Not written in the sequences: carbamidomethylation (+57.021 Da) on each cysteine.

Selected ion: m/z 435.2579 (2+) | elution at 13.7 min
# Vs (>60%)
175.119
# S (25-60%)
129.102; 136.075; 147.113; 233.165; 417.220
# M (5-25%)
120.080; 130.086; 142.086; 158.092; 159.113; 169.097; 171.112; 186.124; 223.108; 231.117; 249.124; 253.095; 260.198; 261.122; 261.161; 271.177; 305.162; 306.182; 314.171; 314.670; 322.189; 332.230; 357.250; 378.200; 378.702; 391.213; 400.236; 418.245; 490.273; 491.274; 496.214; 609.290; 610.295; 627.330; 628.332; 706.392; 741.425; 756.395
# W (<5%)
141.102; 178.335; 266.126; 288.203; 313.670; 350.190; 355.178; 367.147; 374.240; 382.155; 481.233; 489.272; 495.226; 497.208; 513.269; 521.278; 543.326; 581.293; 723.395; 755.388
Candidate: KGPTEPLK [very likely, 90%]
Molecular formula: C39H68N10O12 | Monoisotopic mass: 868.5018 Da | Error: -0.7 ppm | Share of listed intensity explained: 18% | Taxon: Mus musculus
Interpreted peaks: 129.10: y1-H2O | 130.09: y1-NH3 | 147.11: y1 | 169.10: b2-NH3 | 186.12: b2 | 260.20: y2 | 357.25: y3 | 513.27: b5 | 723.40: b7 | 741.43: y7

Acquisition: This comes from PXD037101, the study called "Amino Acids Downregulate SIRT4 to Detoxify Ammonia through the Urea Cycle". The sample under study is from Mus musculus. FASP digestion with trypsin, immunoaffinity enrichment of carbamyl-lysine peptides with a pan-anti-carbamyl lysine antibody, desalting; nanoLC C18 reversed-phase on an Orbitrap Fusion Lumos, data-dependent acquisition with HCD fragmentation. Conditions of this sample: material: liver; extract: carbamyl-lysine peptide immunoenrichment. Proteins were cut into peptides with trypsin. Mass spectrometer: Orbitrap Fusion Lumos. Fragmentation method: HCD.